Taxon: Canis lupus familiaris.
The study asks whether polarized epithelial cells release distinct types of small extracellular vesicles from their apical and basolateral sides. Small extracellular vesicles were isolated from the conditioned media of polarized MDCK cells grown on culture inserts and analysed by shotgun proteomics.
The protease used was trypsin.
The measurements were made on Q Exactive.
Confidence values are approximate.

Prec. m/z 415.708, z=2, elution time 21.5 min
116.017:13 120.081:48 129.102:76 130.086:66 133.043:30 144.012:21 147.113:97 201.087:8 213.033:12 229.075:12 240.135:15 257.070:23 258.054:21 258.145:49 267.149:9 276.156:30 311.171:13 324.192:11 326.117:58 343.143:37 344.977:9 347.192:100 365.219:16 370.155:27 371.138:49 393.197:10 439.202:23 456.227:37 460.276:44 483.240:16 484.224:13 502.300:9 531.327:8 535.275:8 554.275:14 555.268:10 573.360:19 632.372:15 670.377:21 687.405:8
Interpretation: C(+39.99)NLLAEK, probability 90%
Modified residues: cyclised carbamidomethylation on C1
Calculated monoisotopic mass: 829.4004 Da
Order not shown by the fragments: none
Peaks accounted for: 147.113 is y1; 276.156 is y2; 347.192 is y3; 460.276 is y4; 573.360 is y5; 687.405 is y6; 258.054 is b2; 371.138 is b3; 484.224 is b4; 129.102 is y1-H2O; 130.086 is y1-NH3; 258.145 is y2-H2O; 670.377 is y6-NH3; 116.017 is a1; 343.143 is a3; 456.227 is a4; 201.087 is AE internal